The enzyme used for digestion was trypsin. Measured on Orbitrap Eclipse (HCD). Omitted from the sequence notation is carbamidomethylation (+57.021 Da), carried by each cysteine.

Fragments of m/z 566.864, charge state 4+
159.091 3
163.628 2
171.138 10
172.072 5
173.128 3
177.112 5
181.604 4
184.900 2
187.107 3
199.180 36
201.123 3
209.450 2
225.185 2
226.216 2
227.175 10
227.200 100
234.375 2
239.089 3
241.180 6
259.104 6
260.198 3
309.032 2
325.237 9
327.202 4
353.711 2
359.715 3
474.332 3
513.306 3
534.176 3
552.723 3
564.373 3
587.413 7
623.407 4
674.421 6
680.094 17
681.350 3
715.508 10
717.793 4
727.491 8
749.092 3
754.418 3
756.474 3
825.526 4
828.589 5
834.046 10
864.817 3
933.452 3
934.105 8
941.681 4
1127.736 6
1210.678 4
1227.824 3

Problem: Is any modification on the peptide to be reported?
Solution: Nope.

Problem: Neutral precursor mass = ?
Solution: 2263.427 Da, from (m/z − 1.00728) × 4.

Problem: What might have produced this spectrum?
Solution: LLGNSINVKVVGELIKLLTIK
Posterior probability: 0.99

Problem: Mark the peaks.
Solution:
199.180,a2+
680.094,y19+++
834.046,y15++
227.175,b2+
715.508,y6+
727.491,y13++
934.105,y17++
587.413,y5+
259.104,internal GNS
1127.736,y10+
828.589,y7+
941.681,y8+
717.793,y20+++
825.526,y15-NH3++
327.202,internal INV
260.198,y2+
474.332,y4+
564.373,y10++

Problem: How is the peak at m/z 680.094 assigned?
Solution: That peak, m/z 680.094, is y19+++: the last 19 residues (GNSINVKVVGELIKLLTIK), charge 3+.

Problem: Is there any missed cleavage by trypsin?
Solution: 2, namely after K9 and K16.